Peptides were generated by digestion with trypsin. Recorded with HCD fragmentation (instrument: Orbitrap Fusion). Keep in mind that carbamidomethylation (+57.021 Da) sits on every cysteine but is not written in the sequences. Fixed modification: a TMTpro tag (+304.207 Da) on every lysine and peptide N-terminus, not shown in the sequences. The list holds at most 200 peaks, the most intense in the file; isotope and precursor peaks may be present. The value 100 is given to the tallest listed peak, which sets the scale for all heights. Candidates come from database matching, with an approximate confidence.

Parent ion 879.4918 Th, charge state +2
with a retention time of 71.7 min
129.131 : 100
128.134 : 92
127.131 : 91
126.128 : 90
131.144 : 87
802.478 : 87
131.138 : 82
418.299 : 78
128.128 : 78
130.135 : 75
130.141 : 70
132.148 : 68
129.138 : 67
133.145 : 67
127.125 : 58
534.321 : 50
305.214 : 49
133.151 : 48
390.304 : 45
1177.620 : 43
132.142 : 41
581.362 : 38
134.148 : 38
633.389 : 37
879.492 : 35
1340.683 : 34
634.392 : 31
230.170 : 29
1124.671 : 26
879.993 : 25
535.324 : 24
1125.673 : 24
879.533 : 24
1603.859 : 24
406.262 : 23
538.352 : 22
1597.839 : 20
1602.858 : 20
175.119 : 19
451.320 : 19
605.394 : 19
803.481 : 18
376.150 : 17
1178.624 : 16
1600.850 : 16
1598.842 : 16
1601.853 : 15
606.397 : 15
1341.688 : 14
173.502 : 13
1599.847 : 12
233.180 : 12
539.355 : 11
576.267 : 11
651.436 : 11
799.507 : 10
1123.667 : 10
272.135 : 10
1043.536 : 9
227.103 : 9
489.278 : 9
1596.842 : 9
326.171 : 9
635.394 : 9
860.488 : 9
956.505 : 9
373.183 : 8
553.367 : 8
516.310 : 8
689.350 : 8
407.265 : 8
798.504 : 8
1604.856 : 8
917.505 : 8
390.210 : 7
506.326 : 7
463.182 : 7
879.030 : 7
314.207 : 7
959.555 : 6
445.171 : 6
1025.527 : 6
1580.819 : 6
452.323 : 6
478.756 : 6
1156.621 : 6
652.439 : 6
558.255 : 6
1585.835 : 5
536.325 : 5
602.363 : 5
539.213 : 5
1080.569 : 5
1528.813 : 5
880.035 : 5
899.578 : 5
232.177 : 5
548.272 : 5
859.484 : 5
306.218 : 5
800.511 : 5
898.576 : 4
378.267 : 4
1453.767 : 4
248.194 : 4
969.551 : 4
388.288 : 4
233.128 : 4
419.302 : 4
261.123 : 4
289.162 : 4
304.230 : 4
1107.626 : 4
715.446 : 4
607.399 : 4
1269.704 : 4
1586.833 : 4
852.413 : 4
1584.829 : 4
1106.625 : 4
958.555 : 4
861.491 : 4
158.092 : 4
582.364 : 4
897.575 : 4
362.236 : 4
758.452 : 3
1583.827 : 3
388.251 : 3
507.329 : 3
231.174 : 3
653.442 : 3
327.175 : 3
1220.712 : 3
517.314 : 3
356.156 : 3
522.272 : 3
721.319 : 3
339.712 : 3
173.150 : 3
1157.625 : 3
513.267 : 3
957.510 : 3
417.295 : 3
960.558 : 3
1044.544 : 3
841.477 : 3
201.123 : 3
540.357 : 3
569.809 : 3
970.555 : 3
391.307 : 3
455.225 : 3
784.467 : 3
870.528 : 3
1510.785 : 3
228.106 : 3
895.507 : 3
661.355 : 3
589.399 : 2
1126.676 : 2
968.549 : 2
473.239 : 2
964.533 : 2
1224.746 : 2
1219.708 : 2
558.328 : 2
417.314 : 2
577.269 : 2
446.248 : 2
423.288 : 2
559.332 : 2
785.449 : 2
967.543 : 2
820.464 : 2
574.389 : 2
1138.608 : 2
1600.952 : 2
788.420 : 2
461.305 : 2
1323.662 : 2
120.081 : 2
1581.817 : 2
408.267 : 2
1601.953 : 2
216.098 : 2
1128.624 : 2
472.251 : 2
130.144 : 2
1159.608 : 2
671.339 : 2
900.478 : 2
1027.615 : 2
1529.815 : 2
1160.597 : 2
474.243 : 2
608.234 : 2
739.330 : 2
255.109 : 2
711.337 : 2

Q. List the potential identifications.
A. IYPYDSLIVTNR
Match probability: 0.99
Other possibilities: none

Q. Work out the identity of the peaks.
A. 175.119 y(1) +R, 289.162 y(2) +N, 390.210 y(3) +T, 489.278 y(4) +V, 602.363 y(5) +I, 715.446 y(6) +L, 802.478 y(7) +S, 917.505 y(8) +D, 1080.569 y(9) +Y, 1177.620 y(10) +P, 1340.683 y(11) +Y, 418.299 b(1) +I, 581.362 b(2) +Y, 841.477 b(4) +PY, 956.505 b(5) +D, 1043.536 b(6) +S, 1156.621 b(7) +L, 1269.704 b(8) +I, 158.092 y(1)-NH3, 272.135 y(2)-NH3, 373.183 y(3)-NH3, 472.251 y(4)-NH3, 784.467 y(7)-H2O, 785.449 y(7)-NH3, 900.478 y(8)-NH3, 1159.608 y(10)-H2O, 1160.597 y(10)-NH3, 1323.662 y(11)-NH3, 1025.527 b(6)-H2O, 1138.608 b(7)-H2O, 390.304 a(1), 553.367 a(2), 1128.624 a(7), 879.492 prec++, 314.207 internal SLI, 376.150 internal PYD, 463.182 internal PYDS, 539.213 internal YPYD, 576.267 internal PYDSL, 689.350 internal PYDSLI, 305.214 tag ion, 126.128 reporter ion, 127.125 reporter ion, 127.131 reporter ion, 128.128 reporter ion, 128.134 reporter ion, 129.131 reporter ion, 129.138 reporter ion, 130.135 reporter ion, 130.141 reporter ion, 130.144 reporter ion, 131.138 reporter ion, 131.144 reporter ion, 132.142 reporter ion, 132.148 reporter ion, 133.145 reporter ion, 133.151 reporter ion, 134.148 reporter ion, 306.218 tag ion M+1, 391.307 a(1) M+1, 419.302 b(1) M+1, 577.269 internal PYDSL M+1, 582.364 b(2) M+1, 803.481 y(7) M+1, 879.993 prec++ M+1, 957.510 b(5) M+1, 1044.544 b(6) M+1, 1157.625 b(7) M+1, 1178.624 y(10) M+1, 1341.688 y(11) M+1
Likely interfering peptide: TQVPEVFLSK (2+, m/z 878.53): 451.320 y(1), 534.321 b(2), 538.352 y(2), 633.389 b(3), 651.436 y(3), 798.504 y(4), 859.484 b(5), 897.575 y(5), 958.555 b(6), 1123.667 y(7)